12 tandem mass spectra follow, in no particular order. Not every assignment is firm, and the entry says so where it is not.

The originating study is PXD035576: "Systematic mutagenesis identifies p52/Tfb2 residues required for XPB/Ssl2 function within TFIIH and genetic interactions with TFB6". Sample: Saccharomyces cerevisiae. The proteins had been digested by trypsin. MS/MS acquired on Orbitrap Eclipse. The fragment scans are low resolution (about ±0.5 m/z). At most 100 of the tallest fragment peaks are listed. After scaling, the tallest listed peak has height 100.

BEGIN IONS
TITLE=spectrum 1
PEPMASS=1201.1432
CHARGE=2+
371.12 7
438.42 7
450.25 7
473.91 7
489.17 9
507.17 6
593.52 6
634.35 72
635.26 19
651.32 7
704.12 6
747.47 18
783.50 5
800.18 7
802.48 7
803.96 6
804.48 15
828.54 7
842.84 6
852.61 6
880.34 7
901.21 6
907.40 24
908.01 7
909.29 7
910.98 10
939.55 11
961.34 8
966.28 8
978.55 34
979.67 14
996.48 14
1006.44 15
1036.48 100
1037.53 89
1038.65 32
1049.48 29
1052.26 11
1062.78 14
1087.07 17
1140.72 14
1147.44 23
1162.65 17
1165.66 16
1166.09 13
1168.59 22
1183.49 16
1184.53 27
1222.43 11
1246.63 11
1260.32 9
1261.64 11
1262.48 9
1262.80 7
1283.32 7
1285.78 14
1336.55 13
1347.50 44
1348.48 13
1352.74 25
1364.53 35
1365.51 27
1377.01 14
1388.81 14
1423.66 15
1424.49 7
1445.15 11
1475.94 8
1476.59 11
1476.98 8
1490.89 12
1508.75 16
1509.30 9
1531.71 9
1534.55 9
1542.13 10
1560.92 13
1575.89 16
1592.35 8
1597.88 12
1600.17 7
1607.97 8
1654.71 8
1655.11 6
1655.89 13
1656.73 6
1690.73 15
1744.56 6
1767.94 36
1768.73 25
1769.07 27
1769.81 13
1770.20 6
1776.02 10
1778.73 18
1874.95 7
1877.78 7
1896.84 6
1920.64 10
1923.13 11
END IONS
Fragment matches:
mz,ion
634.35,y5
747.47,y6 +I
804.48,y7 +G
907.40,y8 +C
978.55,y9 +A
1049.48,y10 +A
1162.65,y11 +I
1261.64,y12 +V
1560.92,y15 +ADI
1776.02,y17 +SQ
1874.95,y18 +V
1052.26,y20(2+) +EV
1140.72,b11
1352.74,b13 +VI
1423.66,b14 +A
1597.88,b16 +AC
1654.71,b17 +G
1767.94,b18 +I
635.26,y5+i
979.67,y9+i
1262.48,y12+i
1424.49,b14+i
Top candidate: NIAEVVSQADIVIAACGIPQYVK (99%)
Precursor mass error: -0.2 ppm; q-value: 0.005

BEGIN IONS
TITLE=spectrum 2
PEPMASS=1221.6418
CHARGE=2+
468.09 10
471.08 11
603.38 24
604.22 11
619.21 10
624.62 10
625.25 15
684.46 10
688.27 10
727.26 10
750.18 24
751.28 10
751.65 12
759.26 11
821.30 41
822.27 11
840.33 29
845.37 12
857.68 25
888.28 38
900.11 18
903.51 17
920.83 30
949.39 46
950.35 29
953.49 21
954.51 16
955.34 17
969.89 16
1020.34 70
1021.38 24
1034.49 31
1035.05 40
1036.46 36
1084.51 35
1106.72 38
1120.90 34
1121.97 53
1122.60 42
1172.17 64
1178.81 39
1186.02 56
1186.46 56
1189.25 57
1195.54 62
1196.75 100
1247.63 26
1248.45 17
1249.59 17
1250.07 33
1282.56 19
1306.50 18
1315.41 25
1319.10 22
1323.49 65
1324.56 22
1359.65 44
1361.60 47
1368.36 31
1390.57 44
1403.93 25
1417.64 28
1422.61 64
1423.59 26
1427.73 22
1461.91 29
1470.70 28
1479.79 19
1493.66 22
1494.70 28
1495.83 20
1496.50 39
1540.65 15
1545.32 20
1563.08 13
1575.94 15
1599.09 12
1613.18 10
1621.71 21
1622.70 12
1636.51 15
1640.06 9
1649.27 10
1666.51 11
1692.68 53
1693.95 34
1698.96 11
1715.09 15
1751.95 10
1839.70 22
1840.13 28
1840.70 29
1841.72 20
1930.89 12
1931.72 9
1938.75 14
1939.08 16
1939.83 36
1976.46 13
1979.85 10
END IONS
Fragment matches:
mz,ion
750.18,y6
821.30,y7 +A
949.39,y8 +Q
1020.34,y9 +A
1247.63,y11 +QV
840.33,b8
953.49,b9 +L
1195.54,b11 +EL
1323.49,b12 +Q
1422.61,b13 +V
1493.66,b14 +A
1621.71,b15 +Q
1692.68,b16 +A
1839.70,b17 +F
1306.50,b12-NH3
751.28,y6+i
950.35,y8+i
954.51,b9+i
1021.38,y9+i
1248.45,y11+i
1324.56,b12+i
1423.59,b13+i
1622.70,b15+i
Top candidate: ILSQAPTELELQVAQAFVELEN (90%)
Precursor mass error: +0.0 ppm; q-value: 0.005

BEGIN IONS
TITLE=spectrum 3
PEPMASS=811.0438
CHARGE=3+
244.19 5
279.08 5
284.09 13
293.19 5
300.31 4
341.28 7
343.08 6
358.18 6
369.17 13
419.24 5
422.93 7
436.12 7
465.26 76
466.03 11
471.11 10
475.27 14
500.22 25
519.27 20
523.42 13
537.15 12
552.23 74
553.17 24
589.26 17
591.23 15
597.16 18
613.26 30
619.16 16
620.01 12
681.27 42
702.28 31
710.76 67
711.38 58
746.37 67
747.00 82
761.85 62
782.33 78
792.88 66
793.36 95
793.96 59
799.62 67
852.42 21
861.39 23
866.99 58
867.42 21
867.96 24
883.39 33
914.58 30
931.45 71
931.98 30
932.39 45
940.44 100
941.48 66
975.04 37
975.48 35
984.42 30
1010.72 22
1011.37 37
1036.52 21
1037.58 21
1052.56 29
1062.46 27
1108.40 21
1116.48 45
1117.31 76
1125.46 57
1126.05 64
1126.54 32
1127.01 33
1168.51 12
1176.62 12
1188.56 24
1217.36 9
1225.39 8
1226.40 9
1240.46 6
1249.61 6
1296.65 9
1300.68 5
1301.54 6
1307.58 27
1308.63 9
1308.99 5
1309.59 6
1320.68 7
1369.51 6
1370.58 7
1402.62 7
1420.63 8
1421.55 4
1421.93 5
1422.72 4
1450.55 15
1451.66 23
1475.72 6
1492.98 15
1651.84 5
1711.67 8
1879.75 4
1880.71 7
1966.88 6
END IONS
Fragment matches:
mz,ion
465.26,y4
552.23,y5 +S
681.27,y6 +E
782.33,y7 +T
883.39,y8 +T
940.44,y9 +G
1011.37,y10 +A
1369.51,y14
369.17,b4
931.45,b10
1062.46,b11 +M
1176.62,b13 +GG
589.26,b13(2+)
1307.58,b14 +M
1420.63,b15 +L
710.76,b15(2+)
746.37,b16(2+) +A
1966.88,b21
984.42,b21(2+)
1125.46,b24(2+) +PGE
293.19,y2-H2O
1402.62,b15-H2O
866.99,b19-H2O(2+)
975.04,b21-H2O(2+)
1116.48,b24-H2O(2+)
341.28,a4
553.17,y5+i
941.48,y9+i
1308.63,b14+i
1421.55,b15+i
Top candidate: ALALGSSTVMMGGMLAGTTESPGEY (99%)
Precursor mass error: -0.9 ppm; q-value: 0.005

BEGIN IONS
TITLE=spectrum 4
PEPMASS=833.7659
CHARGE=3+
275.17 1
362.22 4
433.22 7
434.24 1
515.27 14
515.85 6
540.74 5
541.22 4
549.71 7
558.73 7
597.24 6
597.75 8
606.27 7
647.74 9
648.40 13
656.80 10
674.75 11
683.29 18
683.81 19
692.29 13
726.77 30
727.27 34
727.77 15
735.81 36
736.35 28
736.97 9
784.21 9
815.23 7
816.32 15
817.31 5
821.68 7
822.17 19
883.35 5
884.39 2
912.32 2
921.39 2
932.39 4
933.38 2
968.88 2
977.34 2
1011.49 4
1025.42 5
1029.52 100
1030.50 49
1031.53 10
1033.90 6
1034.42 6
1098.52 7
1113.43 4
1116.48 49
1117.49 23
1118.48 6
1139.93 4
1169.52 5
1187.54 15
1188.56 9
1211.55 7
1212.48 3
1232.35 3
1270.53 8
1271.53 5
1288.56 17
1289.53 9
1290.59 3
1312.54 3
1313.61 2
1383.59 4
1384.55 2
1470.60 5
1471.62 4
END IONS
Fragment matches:
mz,ion
275.17,y3 +AGK
362.22,y4 +S
433.22,y5 +A
932.39,y10
1029.52,y11 +P
515.27,y11(2+)
1116.48,y12 +S
558.73,y12(2+)
1187.54,y13 +A
1288.56,y14 +T
883.35,b8
1211.55,b11 +NTL
606.27,b11(2+)
1312.54,b12 +T
656.80,b12(2+)
1383.59,b13 +A
1470.60,b14 +S
735.81,b14(2+)
784.21,b15(2+) +P
977.34,b19(2+)
1033.90,b20(2+) +I
1011.49,y11-H2O
1169.52,y13-H2O
647.74,b12-H2O(2+)
683.29,b13-H2O(2+)
726.77,b14-H2O(2+)
692.29,b13(2+) or y15-H2O(2+)
434.24,y5+i
884.39,b8+i
933.38,y10+i
1030.50,y11+i
1117.49,y12+i
1188.56,y13+i
1212.48,b11+i
1289.53,y14+i
1313.61,b12+i
1384.55,b13+i
1471.62,b14+i
Top candidate: FIGHNSNINTLTASPDGTLIASAGK (99%)
Precursor mass error: -0.3 ppm; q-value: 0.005

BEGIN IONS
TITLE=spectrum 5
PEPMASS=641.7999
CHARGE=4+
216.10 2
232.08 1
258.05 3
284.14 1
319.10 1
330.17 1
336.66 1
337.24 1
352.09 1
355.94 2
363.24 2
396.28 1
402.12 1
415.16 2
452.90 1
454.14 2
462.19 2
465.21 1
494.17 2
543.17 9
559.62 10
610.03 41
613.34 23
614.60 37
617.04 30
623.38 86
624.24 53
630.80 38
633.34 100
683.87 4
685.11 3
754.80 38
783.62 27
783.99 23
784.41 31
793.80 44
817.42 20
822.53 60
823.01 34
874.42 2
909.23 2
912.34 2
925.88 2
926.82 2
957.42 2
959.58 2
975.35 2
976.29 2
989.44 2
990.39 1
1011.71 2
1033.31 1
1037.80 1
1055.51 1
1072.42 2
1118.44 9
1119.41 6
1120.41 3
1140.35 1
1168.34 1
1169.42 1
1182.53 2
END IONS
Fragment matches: none made
Top candidate: unassigned

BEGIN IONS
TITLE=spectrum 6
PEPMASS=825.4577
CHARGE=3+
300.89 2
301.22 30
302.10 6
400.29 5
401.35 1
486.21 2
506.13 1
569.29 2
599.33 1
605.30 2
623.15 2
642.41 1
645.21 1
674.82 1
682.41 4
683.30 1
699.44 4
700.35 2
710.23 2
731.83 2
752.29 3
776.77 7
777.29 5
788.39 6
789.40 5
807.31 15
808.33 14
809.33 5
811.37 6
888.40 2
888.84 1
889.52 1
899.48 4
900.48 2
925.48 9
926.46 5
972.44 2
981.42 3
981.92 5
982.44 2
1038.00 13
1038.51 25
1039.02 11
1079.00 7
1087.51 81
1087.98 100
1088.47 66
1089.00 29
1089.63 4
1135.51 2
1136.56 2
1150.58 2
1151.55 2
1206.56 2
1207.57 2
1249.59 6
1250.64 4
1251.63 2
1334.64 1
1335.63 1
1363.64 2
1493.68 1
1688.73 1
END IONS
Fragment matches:
mz,ion
400.29,y3 +PRK
1135.51,y10
731.83,y13(2+) +NNV
1038.00,b20(2+)
807.31,b8-H2O
401.35,y3+i
Top candidate: QSAESPPKSVNNVQNPLLGLPRK at M+1 (55%)

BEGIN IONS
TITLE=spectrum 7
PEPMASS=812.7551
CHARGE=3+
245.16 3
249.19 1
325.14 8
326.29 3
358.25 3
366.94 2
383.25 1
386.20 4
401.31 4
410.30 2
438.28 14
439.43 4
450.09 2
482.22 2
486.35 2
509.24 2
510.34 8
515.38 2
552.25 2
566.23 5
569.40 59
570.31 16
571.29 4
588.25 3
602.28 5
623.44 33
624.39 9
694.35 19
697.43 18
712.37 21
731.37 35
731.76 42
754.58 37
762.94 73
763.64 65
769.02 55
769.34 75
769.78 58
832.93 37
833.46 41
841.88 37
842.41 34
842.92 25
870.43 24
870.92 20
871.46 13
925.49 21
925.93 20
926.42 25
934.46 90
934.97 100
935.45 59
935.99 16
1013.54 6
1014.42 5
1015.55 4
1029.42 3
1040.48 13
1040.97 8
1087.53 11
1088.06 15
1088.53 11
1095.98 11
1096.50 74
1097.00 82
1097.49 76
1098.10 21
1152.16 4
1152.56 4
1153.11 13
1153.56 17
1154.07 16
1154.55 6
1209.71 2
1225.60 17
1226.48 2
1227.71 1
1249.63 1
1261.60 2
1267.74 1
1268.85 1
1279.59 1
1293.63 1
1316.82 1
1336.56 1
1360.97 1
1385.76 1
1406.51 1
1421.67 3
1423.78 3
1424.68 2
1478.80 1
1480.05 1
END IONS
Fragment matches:
mz,ion
245.16,y2 +LL
358.25,y3 +L
569.40,y5 +PN
697.43,y6 +Q
754.58,y7 +G
1013.54,y10 +TSA
1385.76,y14
401.31,b4
1152.56,b11
1423.78,b14 +SLA
712.37,b14(2+)
762.94,b15(2+) +T
841.88,b17(2+) +SA
870.43,b18(2+) +G
934.46,b19(2+) +Q
1040.48,b21(2+) +PN
1097.00,b22(2+) +L
1153.56,b23(2+) +L
552.25,y5-NH3
832.93,b17-H2O(2+)
925.49,b19-H2O(2+)
1087.53,b22-H2O(2+)
570.31,y5+i
1424.68,b14+i
Top candidate: GTLEGHNGWVTSLATSAGQPNLLL (99%)
Precursor mass error: -0.4 ppm; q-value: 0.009

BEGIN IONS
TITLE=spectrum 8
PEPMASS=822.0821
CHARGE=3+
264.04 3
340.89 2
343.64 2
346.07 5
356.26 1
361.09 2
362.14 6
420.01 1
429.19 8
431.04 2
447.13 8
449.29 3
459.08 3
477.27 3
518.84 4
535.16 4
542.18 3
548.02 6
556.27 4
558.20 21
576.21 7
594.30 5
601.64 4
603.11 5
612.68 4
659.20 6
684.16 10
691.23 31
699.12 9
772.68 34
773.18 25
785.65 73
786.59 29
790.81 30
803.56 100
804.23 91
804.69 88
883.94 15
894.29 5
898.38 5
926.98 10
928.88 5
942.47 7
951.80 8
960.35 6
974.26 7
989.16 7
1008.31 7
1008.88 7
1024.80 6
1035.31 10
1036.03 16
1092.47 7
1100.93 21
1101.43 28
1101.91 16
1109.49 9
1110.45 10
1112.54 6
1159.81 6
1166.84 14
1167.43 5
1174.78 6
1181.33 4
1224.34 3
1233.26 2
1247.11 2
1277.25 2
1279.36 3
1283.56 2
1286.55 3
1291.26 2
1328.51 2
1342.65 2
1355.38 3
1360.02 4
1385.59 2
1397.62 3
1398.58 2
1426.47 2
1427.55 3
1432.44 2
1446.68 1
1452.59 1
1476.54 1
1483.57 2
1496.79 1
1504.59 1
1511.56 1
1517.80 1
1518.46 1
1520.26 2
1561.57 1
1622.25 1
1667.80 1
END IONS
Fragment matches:
mz,ion
264.04,y2 +MN
535.16,y5 +SAI
960.35,y8 +YVY
1483.57,y14
556.27,b5
684.16,b6 +Q
894.29,b8 +PL
1109.49,b11 +SGA
883.94,b17(2+)
1101.43,b21(2+)
1166.84,b22(2+) +M
942.47,y8-H2O
Top candidate: WGVNVQPLSGAPANLYVYSAIMN (90%)
Precursor mass error: -0.5 ppm; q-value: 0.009

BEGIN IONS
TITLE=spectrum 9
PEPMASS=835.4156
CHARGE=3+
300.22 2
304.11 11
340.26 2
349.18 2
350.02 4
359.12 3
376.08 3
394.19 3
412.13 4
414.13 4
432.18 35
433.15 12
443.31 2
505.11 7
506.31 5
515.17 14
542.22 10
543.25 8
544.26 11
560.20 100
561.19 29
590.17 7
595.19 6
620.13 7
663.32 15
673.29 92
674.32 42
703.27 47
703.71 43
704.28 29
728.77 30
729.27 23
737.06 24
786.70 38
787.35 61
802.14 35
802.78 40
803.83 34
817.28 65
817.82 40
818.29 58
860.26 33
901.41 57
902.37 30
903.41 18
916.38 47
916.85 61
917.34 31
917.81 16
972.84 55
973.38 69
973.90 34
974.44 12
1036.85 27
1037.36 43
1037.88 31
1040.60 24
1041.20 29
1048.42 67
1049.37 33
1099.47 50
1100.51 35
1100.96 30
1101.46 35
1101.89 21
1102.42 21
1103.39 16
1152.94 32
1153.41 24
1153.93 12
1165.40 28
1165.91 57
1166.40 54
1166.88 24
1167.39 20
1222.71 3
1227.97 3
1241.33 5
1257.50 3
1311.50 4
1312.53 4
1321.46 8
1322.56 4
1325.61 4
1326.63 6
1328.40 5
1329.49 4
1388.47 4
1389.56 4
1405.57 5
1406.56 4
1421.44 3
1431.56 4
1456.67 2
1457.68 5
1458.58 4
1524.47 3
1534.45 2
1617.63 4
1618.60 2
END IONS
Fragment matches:
mz,ion
304.11,y2 +ER
432.18,y3 +Q
560.20,y4 +Q
673.29,y5 +L
901.41,y7 +DI
1048.42,y8 +F
1405.57,y11 +PEM
703.27,y11(2+)
1152.94,y20(2+)
300.22,b3 +SLV
515.17,b5 +SK
1099.47,b11
1325.61,b13 +PE
663.32,b13(2+)
1456.67,b14 +M
728.77,b14(2+)
802.78,b15(2+) +F
860.26,b16(2+) +D
916.85,b17(2+) +I
973.38,b18(2+) +L
1037.36,b19(2+) +Q
1100.96,b20(2+) +Q
1165.91,b21(2+) +E
414.13,y3-H2O
542.22,y4-H2O
595.19,b6-NH3
359.12,a4
433.15,y3+i
561.19,y4+i
674.32,y5+i
902.37,y7+i
1049.37,y8+i
1100.51,b11+i
1406.56,y11+i
Top candidate: SLVSKPVSEGDPEMFDILQQER (99%)
Precursor mass error: -0.6 ppm; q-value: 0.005

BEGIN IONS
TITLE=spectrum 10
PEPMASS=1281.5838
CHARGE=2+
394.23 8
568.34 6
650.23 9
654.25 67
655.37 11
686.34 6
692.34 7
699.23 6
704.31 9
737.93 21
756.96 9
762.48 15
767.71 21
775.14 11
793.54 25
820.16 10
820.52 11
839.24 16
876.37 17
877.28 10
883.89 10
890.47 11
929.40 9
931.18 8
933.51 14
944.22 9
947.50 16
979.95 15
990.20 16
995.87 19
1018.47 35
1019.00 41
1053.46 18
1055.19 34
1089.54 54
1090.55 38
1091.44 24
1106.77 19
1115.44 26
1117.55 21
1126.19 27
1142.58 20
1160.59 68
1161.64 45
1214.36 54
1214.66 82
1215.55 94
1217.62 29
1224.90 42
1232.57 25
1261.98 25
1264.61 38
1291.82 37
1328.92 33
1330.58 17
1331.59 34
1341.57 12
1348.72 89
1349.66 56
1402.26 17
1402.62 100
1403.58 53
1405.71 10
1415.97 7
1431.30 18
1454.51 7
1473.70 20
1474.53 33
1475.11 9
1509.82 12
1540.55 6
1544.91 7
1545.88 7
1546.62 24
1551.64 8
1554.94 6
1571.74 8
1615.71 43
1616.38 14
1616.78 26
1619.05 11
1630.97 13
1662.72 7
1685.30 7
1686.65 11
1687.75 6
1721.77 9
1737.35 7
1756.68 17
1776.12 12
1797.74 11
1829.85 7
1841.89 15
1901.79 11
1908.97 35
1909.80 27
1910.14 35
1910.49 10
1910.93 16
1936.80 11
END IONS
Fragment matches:
mz,ion
654.25,y5
1117.55,y9
1214.66,y10 +P
1402.62,y12 +GM
1473.70,y13 +A
1544.91,y14 +A
1615.71,y15 +A
1686.65,y16 +A
876.37,b9
947.50,b10 +A
1018.47,b11 +A
1089.54,b12 +A
1160.59,b13 +A
1217.62,b14 +G
1348.72,b15 +M
1630.97,b18 +PGQ
1908.97,b20 +FM
929.40,b10-H2O
1142.58,b13-H2O
1330.58,b15-H2O
655.37,y5+i
877.28,b9+i
1090.55,b12+i
1161.64,b13+i
1349.66,b15+i
1403.58,y12+i
1545.88,y14+i
1687.75,y16+i
1909.80,b20+i
Top candidate: YQQATAAAAAAAAGMPGQFMPPMFY (90%)
Precursor mass error: -0.4 ppm; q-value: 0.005

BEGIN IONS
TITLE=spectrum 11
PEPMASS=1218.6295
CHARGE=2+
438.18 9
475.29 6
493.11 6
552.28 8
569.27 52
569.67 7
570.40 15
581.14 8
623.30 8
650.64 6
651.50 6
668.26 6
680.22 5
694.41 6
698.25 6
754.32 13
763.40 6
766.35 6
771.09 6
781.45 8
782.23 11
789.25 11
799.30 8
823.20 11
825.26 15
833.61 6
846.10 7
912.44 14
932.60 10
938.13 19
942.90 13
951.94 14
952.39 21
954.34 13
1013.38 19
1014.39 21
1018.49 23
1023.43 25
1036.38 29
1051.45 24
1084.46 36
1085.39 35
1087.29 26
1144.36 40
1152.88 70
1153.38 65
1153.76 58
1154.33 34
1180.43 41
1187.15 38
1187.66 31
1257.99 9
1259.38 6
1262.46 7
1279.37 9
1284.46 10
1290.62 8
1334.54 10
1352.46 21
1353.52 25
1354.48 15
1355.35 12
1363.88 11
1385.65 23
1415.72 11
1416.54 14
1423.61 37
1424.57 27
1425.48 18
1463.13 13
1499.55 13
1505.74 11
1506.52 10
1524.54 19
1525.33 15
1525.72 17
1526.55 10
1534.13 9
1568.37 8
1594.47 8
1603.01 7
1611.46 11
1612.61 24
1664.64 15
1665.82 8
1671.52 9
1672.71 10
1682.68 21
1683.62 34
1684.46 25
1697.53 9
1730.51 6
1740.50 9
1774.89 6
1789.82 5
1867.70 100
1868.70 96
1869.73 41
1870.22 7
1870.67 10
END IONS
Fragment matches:
mz,ion
569.27,y5
754.32,y7 +GQ
825.26,y8 +A
912.44,y9 +S
1013.38,y10 +T
1084.46,y11 +A
1385.65,y14 +TSL
1018.49,y20(2+)
766.35,b8
952.39,b9 +W
1051.45,b10 +V
1352.46,b13 +TSL
1423.61,b14 +A
1524.54,b15 +T
1682.68,b17 +SA
1867.70,b19 +GQ
552.28,y5-NH3
680.22,y6-NH3
1334.54,b13-H2O
1664.64,b17-H2O
1023.43,a10
1424.57,b14+i
1868.70,b19+i
Top candidate: GTLEGHNGWVTSLATSAGQPNLLL (90%)
Precursor mass error: -0.0 ppm; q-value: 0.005

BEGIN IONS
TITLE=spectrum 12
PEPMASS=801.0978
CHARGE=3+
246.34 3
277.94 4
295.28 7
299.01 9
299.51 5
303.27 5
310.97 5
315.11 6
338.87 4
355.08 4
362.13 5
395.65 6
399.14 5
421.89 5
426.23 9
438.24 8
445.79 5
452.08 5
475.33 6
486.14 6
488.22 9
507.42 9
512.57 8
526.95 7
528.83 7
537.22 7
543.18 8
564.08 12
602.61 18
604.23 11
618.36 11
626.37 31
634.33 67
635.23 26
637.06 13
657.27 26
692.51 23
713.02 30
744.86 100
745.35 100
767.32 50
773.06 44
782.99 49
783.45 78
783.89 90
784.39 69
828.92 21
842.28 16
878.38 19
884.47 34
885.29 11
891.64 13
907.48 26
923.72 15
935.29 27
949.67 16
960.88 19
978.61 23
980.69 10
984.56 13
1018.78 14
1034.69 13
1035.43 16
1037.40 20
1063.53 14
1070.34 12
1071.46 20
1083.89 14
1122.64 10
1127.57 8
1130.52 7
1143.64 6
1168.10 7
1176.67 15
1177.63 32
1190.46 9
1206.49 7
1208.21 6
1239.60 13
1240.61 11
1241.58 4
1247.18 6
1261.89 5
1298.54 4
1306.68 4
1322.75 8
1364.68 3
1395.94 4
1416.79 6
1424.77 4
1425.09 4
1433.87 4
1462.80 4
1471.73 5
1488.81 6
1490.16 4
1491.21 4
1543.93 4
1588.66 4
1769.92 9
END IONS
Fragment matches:
mz,ion
246.34,y2 +VK
537.22,y4 +QY
634.33,y5 +P
907.48,y8 +CGI
745.35,y14(2+)
626.37,b6
1239.60,b12
884.47,b18(2+)
1122.64,b11-H2O
978.61,y9 or y19-H2O(2+)
635.23,y5+i
1240.61,b12+i
Top candidate: NIAEVVSQADIVIAACGIPQYVK (98%)
Precursor mass error: -0.3 ppm; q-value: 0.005